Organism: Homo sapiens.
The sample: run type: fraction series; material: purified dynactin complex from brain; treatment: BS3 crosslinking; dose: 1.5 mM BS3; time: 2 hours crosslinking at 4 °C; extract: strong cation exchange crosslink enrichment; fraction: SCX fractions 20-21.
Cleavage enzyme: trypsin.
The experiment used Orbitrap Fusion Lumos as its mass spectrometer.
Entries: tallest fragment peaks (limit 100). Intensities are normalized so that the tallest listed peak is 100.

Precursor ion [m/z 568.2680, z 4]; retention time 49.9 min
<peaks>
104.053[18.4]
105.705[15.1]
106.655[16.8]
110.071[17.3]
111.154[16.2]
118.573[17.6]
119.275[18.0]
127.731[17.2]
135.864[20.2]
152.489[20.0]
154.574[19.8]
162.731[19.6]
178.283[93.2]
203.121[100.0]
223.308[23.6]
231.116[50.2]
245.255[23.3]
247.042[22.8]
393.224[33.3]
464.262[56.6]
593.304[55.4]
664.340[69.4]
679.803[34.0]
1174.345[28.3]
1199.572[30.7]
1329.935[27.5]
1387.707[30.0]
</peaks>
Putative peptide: MVSSYLVHHGYC(+57.02)ATAEAFAR - highly likely, 90%
Theoretical neutral mass: 2269.0408 Da
Error: +0.9 ppm
Backbone bonds with an ion: 5 of 19
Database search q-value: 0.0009
Organism: Homo sapiens
Observed mass: 2269.043 Da
Fragment matches: 393.224 y3 | 464.262 y4 | 593.304 y5 | 664.340 y6 | 231.116 b2 | 203.121 a2 | 104.053 imm. M | 110.071 imm. H